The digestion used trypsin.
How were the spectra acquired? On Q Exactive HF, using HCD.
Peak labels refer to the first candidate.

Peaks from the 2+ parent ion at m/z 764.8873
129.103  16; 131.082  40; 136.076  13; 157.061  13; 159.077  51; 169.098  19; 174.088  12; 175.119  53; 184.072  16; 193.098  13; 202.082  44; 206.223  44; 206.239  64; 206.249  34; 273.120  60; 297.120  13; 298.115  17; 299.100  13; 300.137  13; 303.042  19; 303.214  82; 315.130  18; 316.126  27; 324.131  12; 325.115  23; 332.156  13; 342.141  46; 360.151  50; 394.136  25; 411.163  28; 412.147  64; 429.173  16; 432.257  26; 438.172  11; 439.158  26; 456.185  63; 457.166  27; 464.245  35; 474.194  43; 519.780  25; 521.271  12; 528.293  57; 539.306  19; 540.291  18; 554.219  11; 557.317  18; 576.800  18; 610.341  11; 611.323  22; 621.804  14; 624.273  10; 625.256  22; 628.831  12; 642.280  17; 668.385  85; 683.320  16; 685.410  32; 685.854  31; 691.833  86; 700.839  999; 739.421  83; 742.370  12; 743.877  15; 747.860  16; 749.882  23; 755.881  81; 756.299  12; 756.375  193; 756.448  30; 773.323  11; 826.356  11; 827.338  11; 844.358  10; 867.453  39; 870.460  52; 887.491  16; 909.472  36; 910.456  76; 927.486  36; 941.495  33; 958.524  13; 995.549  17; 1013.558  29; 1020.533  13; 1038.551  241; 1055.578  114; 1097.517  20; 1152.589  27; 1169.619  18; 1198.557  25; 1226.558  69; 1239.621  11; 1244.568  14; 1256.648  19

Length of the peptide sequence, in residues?
Residues: 14.

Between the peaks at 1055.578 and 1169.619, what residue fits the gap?
Delta = 114.041; match: asparagine (N) (residue mass 114.043).

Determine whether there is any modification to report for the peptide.
No, nothing to report.

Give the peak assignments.
1038.551 (y9-NH3) | 756.375 (parent-NH3^2) | 1055.578 (y9) | 691.833 (b13^2) | 668.385 (y5-NH3) | 739.421 (y6-NH3) | 303.214 (y2) | 755.881 (parent-H2O^2) | 1226.558 (b12) | 456.185 (b5-H2O) | 273.120 (b3) | 528.293 (y9^2) | 870.460 (y7-NH3) | 159.077 (b2) | 360.151 (b4) | 342.141 (b4-H2O) | 202.082 (int NS) | 474.194 (b5) | 131.082 (a2) | 941.495 (y8-NH3) | 685.410 (y5) | 685.854 (y12^2) | 756.448 (y6) | 316.126 (int NSN) | 457.166 (b5-NH3) | 1152.589 (y10-NH3) | 432.257 (y3) | 519.780 (y9-NH3^2) | 1198.557 (a12) | 625.256 (b7-NH3) | 1097.517 (b11) | 539.306 (int PRER) | 169.098 (int PA) | 1256.648 (y11) | 576.800 (y10-NH3^2) | 1169.619 (y10) | 642.280 (b7) | 298.115 (int NSN-H2O) | 887.491 (y7) | 129.103 (y1-H2O) | 683.320 (b13-NH3^2) | 184.072 (int NS-H2O) | 958.524 (y8) | 332.156 (a4) | 300.137 (int PAM) | 174.088 (int NS-CO) | 756.299 (b8-NH3) | 628.831 (y11^2) | 1239.621 (y11-NH3) | 554.219 (b6-NH3) | 773.323 (b8) | 827.338 (b9-NH3) | 826.356 (b9-H2O) | 624.273 (b7-H2O) | 844.358 (b9)

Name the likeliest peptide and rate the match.
SANSNPAMAPRERK
How sure: firm
Competing matches: nothing close

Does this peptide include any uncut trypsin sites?
Cleavage was missed after R11 and R13, for a total of 2.

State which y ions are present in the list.
y2, y3, y5, y6, y7, y8, y9, y10, y11 and y12.